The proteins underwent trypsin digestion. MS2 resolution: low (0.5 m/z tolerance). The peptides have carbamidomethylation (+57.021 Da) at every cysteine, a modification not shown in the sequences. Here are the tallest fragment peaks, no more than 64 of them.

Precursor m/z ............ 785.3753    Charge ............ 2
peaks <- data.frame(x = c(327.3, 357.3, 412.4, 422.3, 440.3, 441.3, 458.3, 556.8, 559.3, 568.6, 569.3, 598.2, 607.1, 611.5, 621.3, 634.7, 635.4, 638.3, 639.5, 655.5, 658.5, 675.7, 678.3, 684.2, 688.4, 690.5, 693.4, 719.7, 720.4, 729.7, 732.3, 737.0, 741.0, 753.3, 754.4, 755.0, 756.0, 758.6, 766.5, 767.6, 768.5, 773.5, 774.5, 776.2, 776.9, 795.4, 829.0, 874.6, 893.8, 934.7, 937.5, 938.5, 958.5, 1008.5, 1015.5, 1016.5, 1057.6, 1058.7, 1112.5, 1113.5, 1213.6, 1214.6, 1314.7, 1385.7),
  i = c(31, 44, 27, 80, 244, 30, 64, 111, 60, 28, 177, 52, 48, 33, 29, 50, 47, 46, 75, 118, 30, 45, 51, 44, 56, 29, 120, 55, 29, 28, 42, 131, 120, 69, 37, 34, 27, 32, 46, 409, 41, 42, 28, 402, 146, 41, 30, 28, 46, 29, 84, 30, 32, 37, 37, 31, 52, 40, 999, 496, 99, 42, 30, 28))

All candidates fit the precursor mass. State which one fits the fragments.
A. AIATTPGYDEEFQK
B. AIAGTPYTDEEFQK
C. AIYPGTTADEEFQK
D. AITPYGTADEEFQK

A
Matched ions (b and y): 13 for A, 5 for B, 5 for C and 4 for D.

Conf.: very high
Matched peaks: {"422.3": "y3", "795.4": "y6", "958.5": "y7", "1015.5": "y8", "1112.5": "y9", "556.8": "y9^2", "1213.6": "y10", "1314.7": "y11", "1385.7": "y12", "693.4": "y12^2", "357.3": "b4", "458.3": "b5", "741.0": "y13-H2O^2", "440.3": "b5-H2O", "776.2": "precursor-H2O^2", "441.3": "b5-H2O M+1", "1016.5": "y8 M+1", "1113.5": "y9 M+1", "1214.6": "y10 M+1"}